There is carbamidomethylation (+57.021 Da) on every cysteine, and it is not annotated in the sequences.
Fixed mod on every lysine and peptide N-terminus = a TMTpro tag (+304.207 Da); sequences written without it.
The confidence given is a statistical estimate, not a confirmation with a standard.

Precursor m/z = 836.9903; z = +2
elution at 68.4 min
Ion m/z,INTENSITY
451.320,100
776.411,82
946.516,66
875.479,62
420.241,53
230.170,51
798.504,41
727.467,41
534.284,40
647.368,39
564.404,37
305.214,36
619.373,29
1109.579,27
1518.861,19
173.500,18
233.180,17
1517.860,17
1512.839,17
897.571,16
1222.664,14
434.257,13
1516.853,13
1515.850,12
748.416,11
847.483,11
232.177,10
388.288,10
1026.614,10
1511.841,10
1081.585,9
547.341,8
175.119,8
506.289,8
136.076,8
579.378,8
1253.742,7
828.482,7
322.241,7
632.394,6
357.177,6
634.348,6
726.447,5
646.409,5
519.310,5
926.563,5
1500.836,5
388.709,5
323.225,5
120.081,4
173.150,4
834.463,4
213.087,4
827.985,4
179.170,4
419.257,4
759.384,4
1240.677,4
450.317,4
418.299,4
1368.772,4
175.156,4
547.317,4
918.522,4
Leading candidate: DNIEVAYLK, 99%
Calculated monoisotopic mass: 1671.9693 Da | Share of listed intensity explained: 70% | Cleavages seen: 8 of 8 | Protein match: Insulin-degrading enzyme (Ide, P35559) | Measured neutral mass: 1671.966 Da
Fragment ions: Imm-Y 136.076 | cleaved tag 305.214 | internal NIE 357.177 | b1 420.241 | y1 451.320 | a2 506.289 | b2 534.284 | y2 564.404 | a3 619.373 | b3 647.368 | y3 727.467 | a4 748.416 | b4-NH3 759.384 | b4 776.411 | y4 798.504 | precursor-H2O^2+ 827.985 | precursor-NH3^2+ 828.482 | a5 847.483 | b5 875.479 | y5 897.571 | a6 918.522 | b6 946.516 | y6 1026.614 | a7 1081.585 | b7 1109.579 | b8 1222.664 | y8 1253.742

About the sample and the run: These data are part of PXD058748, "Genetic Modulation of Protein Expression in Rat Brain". The sample is from Rattus norvegicus. Conditions of this sample: material: whole brain. Enzyme used for proteolysis: trypsin. For these measurements the instrument was Orbitrap Fusion and fragmentation was done by HCD.